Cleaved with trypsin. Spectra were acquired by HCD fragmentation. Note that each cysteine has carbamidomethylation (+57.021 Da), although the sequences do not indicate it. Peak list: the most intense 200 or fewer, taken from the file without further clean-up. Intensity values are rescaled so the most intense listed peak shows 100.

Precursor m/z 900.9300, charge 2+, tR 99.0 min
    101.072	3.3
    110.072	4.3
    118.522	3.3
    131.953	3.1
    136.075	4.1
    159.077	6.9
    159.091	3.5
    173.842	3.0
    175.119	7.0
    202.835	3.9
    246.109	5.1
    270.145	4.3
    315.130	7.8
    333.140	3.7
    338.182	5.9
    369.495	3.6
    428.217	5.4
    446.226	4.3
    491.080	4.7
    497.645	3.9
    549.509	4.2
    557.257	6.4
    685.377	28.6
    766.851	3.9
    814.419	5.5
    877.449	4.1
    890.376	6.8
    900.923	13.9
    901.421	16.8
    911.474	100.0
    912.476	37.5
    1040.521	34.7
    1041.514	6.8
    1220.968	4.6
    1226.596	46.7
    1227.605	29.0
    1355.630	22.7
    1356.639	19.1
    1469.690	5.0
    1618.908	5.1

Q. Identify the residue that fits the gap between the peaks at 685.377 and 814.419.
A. Between the peaks lies a gap of 129.042, matching glutamate (E), for which the residue mass is 129.043.

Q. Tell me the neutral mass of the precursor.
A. The neutral mass is 1799.845 Da, from (m/z − 1.00728) × 2.

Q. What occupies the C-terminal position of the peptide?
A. The residue is arginine (R).

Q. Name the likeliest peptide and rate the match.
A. {"SASSLEWEPEPHLYR": "99%"}

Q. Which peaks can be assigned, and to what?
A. imm H at 110.072, imm Y at 136.075, b2 at 159.077, imm W at 159.091, y1 at 175.119, b3 at 246.109, b4-H2O at 315.130, b4 at 333.140, y2 at 338.182, b5-H2O at 428.217, b5 at 446.226, b6-H2O at 557.257, y5 at 685.377, y6 at 814.419, y7 at 911.474, y7 iso1 at 912.476, y8 at 1040.521, y9 at 1226.596, y9 iso1 at 1227.605, y10 at 1355.630, y10 iso1 at 1356.639

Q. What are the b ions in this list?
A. b2, b3, b4 and b5.

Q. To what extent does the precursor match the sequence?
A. The calculated m/z is 900.9312, so the error is -1.3 ppm.

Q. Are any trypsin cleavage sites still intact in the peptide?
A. No site was missed.

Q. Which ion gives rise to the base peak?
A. The peak at m/z 911.474 comes from y7, that is, the last 7 residues (PEPHLYR), charge 1+.